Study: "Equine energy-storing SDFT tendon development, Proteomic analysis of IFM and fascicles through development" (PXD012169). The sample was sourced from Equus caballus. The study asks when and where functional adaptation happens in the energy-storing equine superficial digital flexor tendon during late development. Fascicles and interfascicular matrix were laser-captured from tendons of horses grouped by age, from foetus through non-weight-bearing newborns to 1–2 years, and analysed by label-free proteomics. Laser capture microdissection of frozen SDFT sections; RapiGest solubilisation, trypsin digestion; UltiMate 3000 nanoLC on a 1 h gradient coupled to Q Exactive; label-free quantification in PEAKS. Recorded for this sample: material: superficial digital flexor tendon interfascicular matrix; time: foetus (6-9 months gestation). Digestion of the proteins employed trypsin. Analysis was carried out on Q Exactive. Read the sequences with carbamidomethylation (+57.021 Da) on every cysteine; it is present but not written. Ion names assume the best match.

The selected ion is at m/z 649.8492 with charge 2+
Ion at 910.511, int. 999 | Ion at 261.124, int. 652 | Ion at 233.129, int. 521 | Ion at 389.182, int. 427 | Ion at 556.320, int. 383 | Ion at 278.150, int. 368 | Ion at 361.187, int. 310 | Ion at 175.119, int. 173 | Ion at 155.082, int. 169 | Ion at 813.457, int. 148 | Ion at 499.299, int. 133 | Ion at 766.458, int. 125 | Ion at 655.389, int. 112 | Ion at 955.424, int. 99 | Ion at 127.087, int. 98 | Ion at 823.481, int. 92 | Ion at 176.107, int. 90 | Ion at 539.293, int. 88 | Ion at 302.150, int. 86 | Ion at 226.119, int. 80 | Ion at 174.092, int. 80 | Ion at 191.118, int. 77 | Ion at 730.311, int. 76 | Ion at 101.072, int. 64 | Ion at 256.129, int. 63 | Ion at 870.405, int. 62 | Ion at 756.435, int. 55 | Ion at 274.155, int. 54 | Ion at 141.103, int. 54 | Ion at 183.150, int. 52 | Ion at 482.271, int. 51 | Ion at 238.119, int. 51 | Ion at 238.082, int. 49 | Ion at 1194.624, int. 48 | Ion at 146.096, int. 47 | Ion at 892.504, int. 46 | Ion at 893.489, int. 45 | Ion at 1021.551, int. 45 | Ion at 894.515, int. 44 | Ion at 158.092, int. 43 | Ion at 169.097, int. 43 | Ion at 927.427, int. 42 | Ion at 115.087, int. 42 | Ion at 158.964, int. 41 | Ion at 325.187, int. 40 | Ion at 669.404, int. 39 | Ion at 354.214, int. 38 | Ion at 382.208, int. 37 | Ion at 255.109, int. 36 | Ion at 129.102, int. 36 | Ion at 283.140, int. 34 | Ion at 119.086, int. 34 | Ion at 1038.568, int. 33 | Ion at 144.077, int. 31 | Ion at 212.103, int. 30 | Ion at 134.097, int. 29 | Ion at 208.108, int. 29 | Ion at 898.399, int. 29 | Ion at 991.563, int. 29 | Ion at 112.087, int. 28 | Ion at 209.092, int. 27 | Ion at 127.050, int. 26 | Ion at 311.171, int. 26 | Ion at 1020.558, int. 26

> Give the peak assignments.
175.119 -> y_1 +R | 361.187 -> y_3 +EG | 813.457 -> y_7 | 910.511 -> y_8 +P | 1038.568 -> y_9 +Q | 261.124 -> b_2 +M[Oxidation]L | 389.182 -> b_3 +Q | 158.092 -> y_1-NH3 | 892.504 -> y_8-H2O | 893.489 -> y_8-NH3 | 1020.558 -> y_9-H2O | 1021.551 -> y_9-NH3 | 325.187 -> b_3-CH4SO | 233.129 -> a_2 | 226.119 -> internal QP | 354.214 -> internal PKQ | 101.072 -> imm Q | 112.087 -> imm R-NH3

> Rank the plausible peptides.
M[Oxidation]LQPVPKQEGR
How sure: confident, 99%
Other contenders: none in contention
Probable co-eluting peptide: SGDRGEAGPAGPAGPIGPVGAR (3+, m/z 649.34): 499.299 -> y_5 | 556.320 -> y_6 | 669.404 -> y_7 | 730.311 -> b_8 | 766.458 -> y_8 | 823.481 -> y_9 | 894.515 -> y_10 | 898.399 -> b_10 | 955.424 -> b_11 | 991.563 -> y_11